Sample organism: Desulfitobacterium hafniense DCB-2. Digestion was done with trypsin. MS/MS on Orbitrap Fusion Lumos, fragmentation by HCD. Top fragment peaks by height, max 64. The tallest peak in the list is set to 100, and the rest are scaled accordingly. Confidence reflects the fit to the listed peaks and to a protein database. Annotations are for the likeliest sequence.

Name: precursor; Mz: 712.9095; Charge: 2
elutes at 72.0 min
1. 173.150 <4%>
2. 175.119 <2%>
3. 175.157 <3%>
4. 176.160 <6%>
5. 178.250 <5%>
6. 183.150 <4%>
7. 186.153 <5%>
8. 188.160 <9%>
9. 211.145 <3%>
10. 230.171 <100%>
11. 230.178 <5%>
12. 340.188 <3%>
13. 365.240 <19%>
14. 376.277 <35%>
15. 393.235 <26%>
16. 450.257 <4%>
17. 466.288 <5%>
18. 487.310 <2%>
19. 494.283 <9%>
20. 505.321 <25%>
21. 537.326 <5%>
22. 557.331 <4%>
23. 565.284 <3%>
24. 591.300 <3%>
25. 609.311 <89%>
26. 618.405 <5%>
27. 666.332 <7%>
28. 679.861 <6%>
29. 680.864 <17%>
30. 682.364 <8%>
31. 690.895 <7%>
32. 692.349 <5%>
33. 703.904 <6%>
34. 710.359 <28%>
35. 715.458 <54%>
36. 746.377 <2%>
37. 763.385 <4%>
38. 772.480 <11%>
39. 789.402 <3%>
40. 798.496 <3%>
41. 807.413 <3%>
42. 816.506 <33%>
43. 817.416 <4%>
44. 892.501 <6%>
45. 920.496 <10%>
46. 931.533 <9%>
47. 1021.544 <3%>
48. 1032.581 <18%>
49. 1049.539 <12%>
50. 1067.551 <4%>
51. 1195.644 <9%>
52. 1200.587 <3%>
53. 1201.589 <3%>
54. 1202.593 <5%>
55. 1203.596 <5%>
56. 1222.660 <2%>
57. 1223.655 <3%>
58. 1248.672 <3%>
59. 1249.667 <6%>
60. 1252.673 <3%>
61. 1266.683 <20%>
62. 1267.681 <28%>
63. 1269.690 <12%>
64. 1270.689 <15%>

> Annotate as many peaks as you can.
- y1 +K(+229.16), 376.277
- y2 +E, 505.321
- y3 +I, 618.405
- y4 +P, 715.458
- y5 +T, 816.506
- y6 +D, 931.533
- y7 +T, 1032.581
- b1 +(+229.16)-Y, 393.235
- b2 +T, 494.283
- b3 +D, 609.311
- b4 +T, 710.359
- b5 +P, 807.413
- b6 +I, 920.496
- b7 +E, 1049.539
- y2-H2O, 487.310
- y5-H2O, 798.496
- b3-H2O, 591.300
- b4-H2O, 692.349
- b5-H2O, 789.402
- a1, 365.240
- a2, 466.288
- a4, 682.364
- a6, 892.501
- a7, 1021.544
- precursor-H2O^2, 703.904
- internal-PI-CO, 183.150
- internal-PI, 211.145
- internal-PIE, 340.188
- intact tag, 230.171

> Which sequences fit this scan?
(+229.16)-YTDTPIEK(+229.16), probability 0.99

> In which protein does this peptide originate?
Nitroreductase (Dhaf_1183, B8G126), residues 16 to 23.